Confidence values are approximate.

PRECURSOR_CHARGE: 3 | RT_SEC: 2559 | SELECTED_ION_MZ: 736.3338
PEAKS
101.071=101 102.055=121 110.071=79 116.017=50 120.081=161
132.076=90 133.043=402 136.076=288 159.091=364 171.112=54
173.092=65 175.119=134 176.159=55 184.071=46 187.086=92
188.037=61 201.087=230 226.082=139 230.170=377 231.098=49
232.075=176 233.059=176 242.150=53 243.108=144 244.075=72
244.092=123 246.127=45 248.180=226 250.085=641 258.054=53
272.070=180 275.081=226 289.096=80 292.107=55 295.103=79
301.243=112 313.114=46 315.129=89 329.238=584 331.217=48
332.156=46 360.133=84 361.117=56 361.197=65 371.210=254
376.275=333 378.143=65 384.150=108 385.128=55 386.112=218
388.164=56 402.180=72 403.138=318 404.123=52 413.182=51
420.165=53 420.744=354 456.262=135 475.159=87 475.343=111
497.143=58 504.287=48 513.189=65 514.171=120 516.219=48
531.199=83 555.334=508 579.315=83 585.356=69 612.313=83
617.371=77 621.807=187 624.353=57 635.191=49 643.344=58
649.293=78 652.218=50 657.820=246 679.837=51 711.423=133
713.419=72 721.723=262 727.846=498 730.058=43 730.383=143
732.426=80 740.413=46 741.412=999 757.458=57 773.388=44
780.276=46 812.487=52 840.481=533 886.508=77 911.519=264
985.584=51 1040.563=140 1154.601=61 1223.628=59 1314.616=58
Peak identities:
101.071	immonium Q
102.055	immonium E
133.043	immonium C(cam)
159.091	immonium W
230.170	cleaved tag
232.075	y2-H2O
250.085	y2
301.243	a1
315.129	internal-AEN
329.238	b1
360.133	y3-H2O
361.117	y3-NH3
378.143	y3
386.112	internal-ENC[Carbamidomethyl]-H2O
388.164	internal-NC[Carbamidomethyl]I
402.180	internal-C[Carbamidomethyl]IQ
403.138	internal-QC[Carbamidomethyl]N
404.123	internal-ENC[Carbamidomethyl]
413.182	internal-PEW
475.159	y4-NH3
531.199	internal-QC[Carbamidomethyl]NQ
555.334	b3
635.191	y5-NH3
652.218	y5
713.419	a4
741.412	b4
780.276	y6
812.487	a5
840.481	b5
911.519	b6
1040.563	b7
1154.601	b8
Likeliest peptide: [TMT6plex]-VPEWVAENC[Carbamidomethyl]IQC[Carbamidomethyl]NQC[Carbamidomethyl]A
Probability: 99%
PTMs: a TMT 6/10/11-plex tag on the N-terminus, carbamidomethylation on C9, carbamidomethylation on C12 and carbamidomethylation on C15 | Monoisotopic mass: 2205.9808 Da | Matched intensity: 48% | Bond coverage: 11 of 15 | Observed mass: 2205.980 Da | Specificity: one end was not made by the enzyme | Residues the ladder does not order: P2-E3, C9-I10, C12-N13, C15-A16

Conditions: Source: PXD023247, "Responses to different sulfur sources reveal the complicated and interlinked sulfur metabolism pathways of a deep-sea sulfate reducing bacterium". Material from Oceanidesulfovibrio marinus was analysed. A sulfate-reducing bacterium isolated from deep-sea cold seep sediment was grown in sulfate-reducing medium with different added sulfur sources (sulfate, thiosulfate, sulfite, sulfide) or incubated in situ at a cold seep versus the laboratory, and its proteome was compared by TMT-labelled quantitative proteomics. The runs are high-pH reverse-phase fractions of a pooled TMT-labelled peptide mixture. Proteolysis was carried out with trypsin. Measured on Q Exactive Plus (HCD).